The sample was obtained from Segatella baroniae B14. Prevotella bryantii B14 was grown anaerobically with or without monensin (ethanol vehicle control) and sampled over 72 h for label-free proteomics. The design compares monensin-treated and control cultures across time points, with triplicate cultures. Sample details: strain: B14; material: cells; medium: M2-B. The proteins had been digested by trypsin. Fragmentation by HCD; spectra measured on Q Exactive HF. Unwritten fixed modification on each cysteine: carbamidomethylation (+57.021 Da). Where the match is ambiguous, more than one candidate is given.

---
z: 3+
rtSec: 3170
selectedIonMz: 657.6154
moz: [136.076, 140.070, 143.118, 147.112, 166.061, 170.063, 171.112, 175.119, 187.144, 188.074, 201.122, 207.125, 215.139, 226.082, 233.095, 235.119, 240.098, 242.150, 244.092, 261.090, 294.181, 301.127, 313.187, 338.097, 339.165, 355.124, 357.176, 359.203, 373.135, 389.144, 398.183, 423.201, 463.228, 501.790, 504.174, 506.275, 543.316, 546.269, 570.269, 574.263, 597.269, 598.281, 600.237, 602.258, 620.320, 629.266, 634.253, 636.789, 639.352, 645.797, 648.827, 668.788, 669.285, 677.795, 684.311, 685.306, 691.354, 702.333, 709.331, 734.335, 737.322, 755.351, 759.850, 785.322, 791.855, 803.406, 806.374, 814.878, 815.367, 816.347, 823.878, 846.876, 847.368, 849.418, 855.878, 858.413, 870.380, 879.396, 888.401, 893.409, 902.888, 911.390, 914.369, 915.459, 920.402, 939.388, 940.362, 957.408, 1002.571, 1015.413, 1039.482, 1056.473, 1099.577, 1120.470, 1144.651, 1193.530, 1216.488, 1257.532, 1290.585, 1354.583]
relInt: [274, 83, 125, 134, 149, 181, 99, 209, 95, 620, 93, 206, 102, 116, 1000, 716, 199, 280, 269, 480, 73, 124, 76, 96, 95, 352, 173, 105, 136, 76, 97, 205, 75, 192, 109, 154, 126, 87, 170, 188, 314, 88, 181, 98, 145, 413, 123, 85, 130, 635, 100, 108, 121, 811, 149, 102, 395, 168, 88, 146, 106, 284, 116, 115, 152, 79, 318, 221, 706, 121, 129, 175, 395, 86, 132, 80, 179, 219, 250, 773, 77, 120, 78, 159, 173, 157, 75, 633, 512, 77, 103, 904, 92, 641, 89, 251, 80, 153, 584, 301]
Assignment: MEQDLPHYSDANFTM(+15.99)R
How sure: 0.99
Elemental formula: C83H123N23O29S2
Calculated monoisotopic mass: 1969.8298 Da
Mass error: -2.8 ppm
Explained intensity: 63%
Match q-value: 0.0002
Source protein: Dipeptidyl-peptidase (PBR_0035, D8DXK2)
Ion assignments:
- immonium Y, 136.076
- y1, 175.119
- a2, 233.095
- b2, 261.090
- internal-EQD-H2O, 355.124
- internal-QDL, 357.176
- y3-CH4SO, 359.203
- internal-EQD, 373.135
- b3, 389.144
- internal-PHY, 398.183
- y3, 423.201
- internal-DLPH, 463.228
- b4, 504.174
- y4-CH4SO, 506.275
- y4, 570.269
- y10-CH4SO^2, 597.269
- b5-NH3, 600.237
- y10^2, 629.266
- y11-CH4SO^2, 645.797
- y11-H2O^2, 668.788
- y11-NH3^2, 669.285
- y11^2, 677.795
- y5, 684.311
- y6-CH4SO, 691.354
- y12-CH4SO^2, 702.333
- y12^2, 734.335
- y6, 755.351
- y13-CH4SO^2, 759.850
- y13^2, 791.855
- y7-CH4SO, 806.374
- b14-H2O^2, 816.347
- y14-CH4SO^2, 823.878
- y14-H2O^2, 846.876
- y14-NH3^2, 847.368
- y14^2, 855.878
- y7, 870.380
- y15-CH4SO^2, 888.401
- y8-CH4SO, 893.409
- y15-H2O^2, 911.390
- y15^2, 920.402
- y8-H2O, 939.388
- y8, 957.408
- y9-CH4SO, 1056.473
- y9, 1120.470
- y10-CH4SO, 1193.530
- b10, 1216.488
- y10, 1257.532
- y11-CH4SO, 1290.585
- y11, 1354.583